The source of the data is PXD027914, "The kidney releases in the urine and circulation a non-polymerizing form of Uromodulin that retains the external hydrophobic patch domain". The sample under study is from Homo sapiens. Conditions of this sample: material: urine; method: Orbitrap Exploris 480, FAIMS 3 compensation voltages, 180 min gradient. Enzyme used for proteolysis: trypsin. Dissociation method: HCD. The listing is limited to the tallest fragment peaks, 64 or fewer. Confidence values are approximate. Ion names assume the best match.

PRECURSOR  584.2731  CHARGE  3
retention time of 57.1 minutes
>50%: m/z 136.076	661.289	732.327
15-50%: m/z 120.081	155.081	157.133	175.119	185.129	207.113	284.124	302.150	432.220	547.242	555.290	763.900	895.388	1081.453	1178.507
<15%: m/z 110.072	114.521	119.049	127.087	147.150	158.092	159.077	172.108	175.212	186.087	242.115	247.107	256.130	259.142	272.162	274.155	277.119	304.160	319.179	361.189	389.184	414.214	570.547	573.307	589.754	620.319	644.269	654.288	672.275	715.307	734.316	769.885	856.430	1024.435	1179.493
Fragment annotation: {"y(1)+ +R": 175.119, "y(2)+ +E": 304.160, "y(3)+ +Q": 432.220, "y(4)+ +D": 547.242, "y(5)+ +N": 661.289, "y(6)+ +A": 732.327, "y(7)+ +Y": 895.388, "y(8)+ +E": 1024.435, "y(9)+ +G": 1081.453, "y(10)+ +P": 1178.507, "y(10)++": 589.754, "b(2)+ +LA": 185.129, "b(3)+ +S": 272.162, "b(6)+ +PGF": 573.307, "b(9)+ +PGE": 856.430, "y(1)-NH3+": 158.092, "y(3)-H2O+": 414.214, "y(5)-NH3+": 644.269, "y(6)-NH3+": 715.307, "y(11)-H2O++": 654.288, "b(6)-H2O+": 555.290, "a(2)+": 157.133, "internal PG-CO": 127.087, "internal PG": 155.081, "internal AS": 159.077, "internal AN": 186.087, "internal SPG": 242.115, "internal ASP": 256.130, "internal PGE": 284.124, "internal PGF": 302.150, "internal SPGF": 389.184, "imm(F)": 120.081, "imm(Y)": 136.076}
Putative peptide: LASPGFPGEYANDQER (secure)
PTMs: none | Elemental formula: C76H111N21O27 | Cleavages seen: 12 of 15 | Protein match: Mannan-binding lectin serine protease 2 (MASP2, O00187) | Residues: 30-45 | Species: Homo sapiens | Observed mass: 1749.797 Da | Order not fixed by the main ion series: L1-A2, P4-F6